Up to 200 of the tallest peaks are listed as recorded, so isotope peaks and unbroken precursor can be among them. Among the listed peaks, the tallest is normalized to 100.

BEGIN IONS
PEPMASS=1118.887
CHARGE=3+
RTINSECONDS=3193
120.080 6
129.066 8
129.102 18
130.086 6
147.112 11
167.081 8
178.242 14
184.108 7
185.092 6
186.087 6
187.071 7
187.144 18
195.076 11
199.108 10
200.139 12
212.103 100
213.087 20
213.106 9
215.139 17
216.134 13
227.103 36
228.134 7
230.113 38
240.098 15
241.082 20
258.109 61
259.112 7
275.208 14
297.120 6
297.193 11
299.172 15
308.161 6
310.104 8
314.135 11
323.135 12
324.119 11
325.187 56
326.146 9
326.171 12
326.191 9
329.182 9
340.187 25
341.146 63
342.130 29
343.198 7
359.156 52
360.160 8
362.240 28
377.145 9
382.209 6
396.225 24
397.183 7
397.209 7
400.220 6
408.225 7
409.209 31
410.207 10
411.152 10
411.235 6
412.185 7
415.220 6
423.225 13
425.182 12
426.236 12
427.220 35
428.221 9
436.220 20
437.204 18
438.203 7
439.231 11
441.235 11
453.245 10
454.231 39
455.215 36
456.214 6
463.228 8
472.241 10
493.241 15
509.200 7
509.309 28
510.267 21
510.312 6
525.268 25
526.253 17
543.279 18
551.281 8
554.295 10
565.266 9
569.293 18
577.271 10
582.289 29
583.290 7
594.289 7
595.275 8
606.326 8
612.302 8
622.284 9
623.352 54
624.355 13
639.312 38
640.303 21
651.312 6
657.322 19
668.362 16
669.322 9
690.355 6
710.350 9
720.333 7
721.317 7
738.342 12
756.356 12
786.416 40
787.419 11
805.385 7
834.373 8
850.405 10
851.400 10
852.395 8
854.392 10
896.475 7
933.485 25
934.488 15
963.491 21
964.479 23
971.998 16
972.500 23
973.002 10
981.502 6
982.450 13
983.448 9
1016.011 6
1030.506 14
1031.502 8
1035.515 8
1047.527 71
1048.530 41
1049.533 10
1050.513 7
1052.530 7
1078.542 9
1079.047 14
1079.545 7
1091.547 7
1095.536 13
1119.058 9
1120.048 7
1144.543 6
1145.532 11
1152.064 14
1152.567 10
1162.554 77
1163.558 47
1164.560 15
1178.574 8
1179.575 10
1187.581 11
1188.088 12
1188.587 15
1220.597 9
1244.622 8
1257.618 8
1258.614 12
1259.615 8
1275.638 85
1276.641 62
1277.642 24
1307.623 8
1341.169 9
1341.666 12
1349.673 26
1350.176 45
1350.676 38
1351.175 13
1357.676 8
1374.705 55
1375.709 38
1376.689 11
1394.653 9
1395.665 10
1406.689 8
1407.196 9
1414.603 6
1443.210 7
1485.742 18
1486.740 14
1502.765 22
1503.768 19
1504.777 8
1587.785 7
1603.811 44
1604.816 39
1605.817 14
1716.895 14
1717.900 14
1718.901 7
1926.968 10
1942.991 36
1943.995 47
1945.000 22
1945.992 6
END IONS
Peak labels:
mz,ion
120.080,imm(F)
129.066,internal AG
129.102,y1-H2O
130.086,y1-NH3
147.112,y1
167.081,internal SP-H2O
184.108,internal NP-CO
185.092,internal SP
186.087,internal AN
187.071,internal GE
187.144,internal TI-CO
199.108,internal PE-CO
200.139,internal NI-CO
212.103,internal NP
213.106,internal NP iso1
215.139,internal TI
216.134,internal SK
227.103,internal PE
228.134,internal NI
230.113,a2
240.098,b2-H2O
241.082,b2-NH3
258.109,b2
259.112,b2 iso1
275.208,y2
299.172,internal IAN
314.135,internal SPE
325.187,internal PNI
326.146,internal NPN
326.191,internal PNI iso1
329.182,internal TQV
340.187,internal PEL
341.146,b3-H2O
342.130,b3-NH3
343.198,internal LTQ
359.156,b3
360.160,b3 iso1
362.240,y3
377.145,internal DNF
396.225,internal IANP
397.183,internal ANPN
400.220,internal TIAN
415.220,internal ETIA
425.182,internal NFY
427.220,internal SPEL
428.221,internal SPEL iso1
439.231,internal NPNI
441.235,internal PELT
453.245,internal PNIAG
454.231,b4-H2O
455.215,b4-NH3
456.214,b4-NH3 iso1
472.241,b4
509.309,y4
510.312,y4 iso1
525.268,b5-H2O
526.253,b5-NH3
543.279,b5
569.293,internal PELTQ
582.289,internal PNIAGE
583.290,internal PNIAGE iso1
606.326,y5-NH3
623.352,y5
624.355,y5 iso1
639.312,b6-H2O
657.322,b6
668.362,internal PELTQV
786.416,y6
787.419,y6 iso1
850.405,b8-H2O
933.485,y7
934.488,y7 iso1
963.491,b9-H2O
964.479,b9-NH3
971.998,y16++
972.500,y16++ iso1
973.002,y16++ iso2
981.502,b9
1030.506,y8-NH3
1031.502,y8-NH3 iso1
1035.515,b10-NH3
1047.527,y8
1048.530,y8 iso1
1049.533,y8 iso2
1050.513,y18-NH3++
1052.530,b10
1091.547,b11-H2O
1144.543,y9-H2O
1145.532,y9-NH3
1152.064,y20++
1152.567,y20++ iso1
1162.554,y9
1163.558,y9 iso1
1164.560,y9 iso2
1178.574,y21-H2O++
1187.581,y21++
1188.088,y21++ iso1
1188.587,y21++ iso2
1220.597,b12-H2O
1257.618,y10-H2O
1258.614,y10-NH3
1259.615,y10-NH3 iso1
1275.638,y10
1276.641,y10 iso1
1277.642,y10 iso2
1307.623,b13-H2O
1341.169,y24-NH3++
1341.666,y24-NH3++ iso1
1349.673,y24++
1350.176,y24++ iso1
1350.676,y24++ iso2
1351.175,y24++ iso3
1357.676,y11-NH3
1374.705,y11
1375.709,y11 iso1
1394.653,b14-H2O
1395.665,b14-H2O iso1
1406.689,y25++
1407.196,y25++ iso1
1485.742,y12-NH3
1486.740,y12-NH3 iso1
1502.765,y12
1503.768,y12 iso1
1504.777,y12 iso2
1603.811,y13
1604.816,y13 iso1
1605.817,y13 iso2
1716.895,y14
1717.900,y14 iso1
1718.901,y14 iso2
1942.991,y16
1943.995,y16 iso1
1945.000,y16 iso2
1945.992,y16 iso3
Possible identities: {"QETIANPNIAGESSPELTQVIDNFYNFSKK": 0.99}
Modified residues: none; Elemental formula: C148H228N38O51; Monoisotopic mass: 3353.6416 Da; Explained intensity: 80%

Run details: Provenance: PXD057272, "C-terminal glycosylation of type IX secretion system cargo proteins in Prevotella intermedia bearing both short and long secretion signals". The sample is from Prevotella intermedia ATCC 25611 = DSM 20706. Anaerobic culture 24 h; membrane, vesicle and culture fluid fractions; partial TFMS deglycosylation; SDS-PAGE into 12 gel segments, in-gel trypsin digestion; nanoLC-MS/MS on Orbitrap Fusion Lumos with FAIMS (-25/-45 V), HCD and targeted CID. Proteolysis: trypsin. Acquisition instrument: Orbitrap Fusion Lumos.